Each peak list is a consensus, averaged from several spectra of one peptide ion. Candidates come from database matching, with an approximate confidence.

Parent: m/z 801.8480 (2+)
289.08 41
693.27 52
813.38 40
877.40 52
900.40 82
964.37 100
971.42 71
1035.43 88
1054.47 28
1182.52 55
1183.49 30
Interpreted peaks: 289.08 -> y2, 693.27 -> y5, 877.40 -> y7, 964.37 -> y8, 1035.43 -> y9, 1182.52 -> y10, 1183.49 -> y10 isotope
Sequences that fit: {"YEGAM(+15.99)ASLAQM(+15.99)ENR": "90%"}
Modified residues: oxidation on M5 and oxidation on M11; Chemical formula: C64H103N19O25S2; Calculated monoisotopic mass: 1601.6814 Da; Intensity explained: 65%; Residues the ladder does not order: Y1-A4, L8-A9, Q10-E12, N13-R14

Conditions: The sample was sourced from Zea mays. Fragmentation was carried out by HCD. Expect fragment mass errors of up to 0.5 m/z.